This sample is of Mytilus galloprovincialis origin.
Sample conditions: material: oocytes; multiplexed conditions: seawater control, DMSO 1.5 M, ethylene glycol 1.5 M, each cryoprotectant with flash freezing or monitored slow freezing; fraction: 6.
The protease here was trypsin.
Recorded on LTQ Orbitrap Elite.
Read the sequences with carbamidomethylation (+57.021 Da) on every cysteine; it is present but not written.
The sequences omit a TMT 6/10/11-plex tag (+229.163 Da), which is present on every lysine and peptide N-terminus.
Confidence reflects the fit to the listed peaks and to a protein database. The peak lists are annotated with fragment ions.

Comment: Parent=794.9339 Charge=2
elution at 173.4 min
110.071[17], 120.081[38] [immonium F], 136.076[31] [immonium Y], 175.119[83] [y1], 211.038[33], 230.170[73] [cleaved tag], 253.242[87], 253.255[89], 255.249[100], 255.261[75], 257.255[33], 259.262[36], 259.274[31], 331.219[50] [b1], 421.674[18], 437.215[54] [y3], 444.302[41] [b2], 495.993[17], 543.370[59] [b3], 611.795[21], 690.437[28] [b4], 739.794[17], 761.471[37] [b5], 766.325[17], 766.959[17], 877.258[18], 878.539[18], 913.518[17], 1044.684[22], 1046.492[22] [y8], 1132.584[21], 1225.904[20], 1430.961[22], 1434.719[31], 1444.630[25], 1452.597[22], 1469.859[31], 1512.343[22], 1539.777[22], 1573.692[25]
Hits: {"TLVFAIYDFDR": "confident"}
Mods: only the fixed ones
Chemical formula: C73[13C]4H114N15[15N]O20
Precursor error: +2.1 ppm
Share of listed intensity explained: 36%
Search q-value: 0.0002
From protein: Synaptotagmin-1 (MGAL_10B034808, A0A8B6EYT5)
Protein positions: 230-240
Measured neutral mass: 1587.853 Da